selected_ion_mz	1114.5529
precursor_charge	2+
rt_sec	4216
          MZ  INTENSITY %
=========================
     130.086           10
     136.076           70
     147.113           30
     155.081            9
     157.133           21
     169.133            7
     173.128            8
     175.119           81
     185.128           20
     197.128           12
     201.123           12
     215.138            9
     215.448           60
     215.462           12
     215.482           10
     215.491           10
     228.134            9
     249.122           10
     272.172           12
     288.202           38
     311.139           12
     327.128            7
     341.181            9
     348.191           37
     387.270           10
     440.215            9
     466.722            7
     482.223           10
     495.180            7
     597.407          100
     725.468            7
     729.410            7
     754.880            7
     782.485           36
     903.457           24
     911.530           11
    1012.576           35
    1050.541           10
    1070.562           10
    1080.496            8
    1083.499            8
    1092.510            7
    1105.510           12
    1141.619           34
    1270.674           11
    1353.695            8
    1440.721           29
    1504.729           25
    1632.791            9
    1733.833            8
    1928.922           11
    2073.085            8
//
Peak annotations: 136.08 = Y immonium; 157.13 = a2; 175.12 = y1; 185.13 = b2; 249.12 = internal FT; 288.20 = y2; 311.14 = internal YF; 348.19 = b3; 387.27 = y3; 597.41 = y5; 725.47 = y6; 782.49 = y7; 911.53 = y8; 1012.58 = y9; 1141.62 = y10; 1353.70 = y12-CH4SO; 1440.72 = y13-CH4SO; 1504.73 = y13; 1632.79 = y14; 1733.83 = y15
Ranking:
1) ALYFTQSM[+15.9949]Q[+0.9840]ETEGQPLVLR - confident, 98%
Mods: oxidation on M8 and deamidation on Q9; Monoisotopic mass: 2227.0831 Da; Precursor mass error: +3.7 ppm; Bonds covered: 14 of 18; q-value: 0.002; Measured neutral mass: 2227.091 Da

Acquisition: Protease: trypsin. For these measurements the instrument was Q Exactive.